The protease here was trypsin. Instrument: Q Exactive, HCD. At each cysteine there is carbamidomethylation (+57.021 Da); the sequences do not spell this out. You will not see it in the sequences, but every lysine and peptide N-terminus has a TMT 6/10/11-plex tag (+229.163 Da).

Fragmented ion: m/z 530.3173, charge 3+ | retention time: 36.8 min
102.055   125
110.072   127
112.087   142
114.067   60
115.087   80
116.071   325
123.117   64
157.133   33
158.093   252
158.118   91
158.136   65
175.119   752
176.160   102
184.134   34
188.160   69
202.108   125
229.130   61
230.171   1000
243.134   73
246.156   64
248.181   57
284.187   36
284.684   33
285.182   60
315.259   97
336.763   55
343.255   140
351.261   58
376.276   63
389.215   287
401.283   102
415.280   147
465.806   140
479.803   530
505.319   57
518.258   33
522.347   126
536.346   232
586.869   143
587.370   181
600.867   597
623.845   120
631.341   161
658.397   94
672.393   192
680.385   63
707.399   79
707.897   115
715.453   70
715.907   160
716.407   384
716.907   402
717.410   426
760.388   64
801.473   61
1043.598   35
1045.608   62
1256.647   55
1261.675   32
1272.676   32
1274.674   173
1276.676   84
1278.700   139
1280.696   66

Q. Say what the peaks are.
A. 175.119 y1 +R | 246.156 y2 +A | 389.215 y3 +E[Methyl] | 518.258 y4 +E | 631.341 y5 +L | 760.388 y6 +E | 623.845 y8²⁺ +KE | 343.255 b1 +L | 415.280 b3²⁺ +KE | 479.803 b4²⁺ +E | 536.346 b5²⁺ +L | 600.867 b6²⁺ +E | 672.393 b7²⁺ +E[Methyl] | 158.093 y1-NH3 | 229.130 y2-NH3 | 315.259 a1 | 102.055 E immonium | 112.087 R-NH3 immonium | 230.171 cleaved tag

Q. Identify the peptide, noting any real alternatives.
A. LKEELEE[Methyl]AR [90%]

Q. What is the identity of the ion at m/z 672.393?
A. At m/z 672.393 the ion is b7²⁺, which denotes the first 7 residues (LKEELEE), charge 2+.

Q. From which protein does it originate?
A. Eukaryotic translation initiation factor 4 gamma 1 (Eif4g1, Q6NZJ6), residues 884 to 892.

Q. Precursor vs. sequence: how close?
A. With a calculated m/z of 530.3152, the error comes to +4.0 ppm.

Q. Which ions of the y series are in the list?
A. y1, y2, y3, y4, y5, y6 and y8.